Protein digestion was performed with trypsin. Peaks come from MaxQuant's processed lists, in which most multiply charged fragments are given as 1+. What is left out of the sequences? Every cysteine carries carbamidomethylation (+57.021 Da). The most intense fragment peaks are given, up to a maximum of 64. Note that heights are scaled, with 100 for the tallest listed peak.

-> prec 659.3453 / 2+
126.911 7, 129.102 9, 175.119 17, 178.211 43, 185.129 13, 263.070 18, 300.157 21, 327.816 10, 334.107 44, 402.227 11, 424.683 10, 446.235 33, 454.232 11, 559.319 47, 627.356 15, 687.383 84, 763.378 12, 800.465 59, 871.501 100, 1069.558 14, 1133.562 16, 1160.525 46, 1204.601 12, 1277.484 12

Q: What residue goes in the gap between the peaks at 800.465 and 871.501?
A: For a gap of 71.036, the match is alanine (A), with residue mass 71.037.

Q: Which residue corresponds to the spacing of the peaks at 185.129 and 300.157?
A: They sit 115.028 apart, and that matches aspartate (D) (residue mass 115.027).

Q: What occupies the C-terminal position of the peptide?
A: R, that is, arginine.

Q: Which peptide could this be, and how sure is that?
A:
#1 LADM[Oxidation]ALQLEAAR | 0.99

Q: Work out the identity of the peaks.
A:
- 175.119: y1
- 185.129: b2
- 263.070: internal DM[Oxidation]
- 300.157: b3
- 334.107: internal ADM[Oxidation]
- 446.235: y4
- 454.232: b5-CH4SO
- 559.319: y5
- 687.383: y6
- 800.465: y7
- 871.501: y8
- 1069.558: y10-CH4SO
- 1133.562: y10
- 1204.601: y11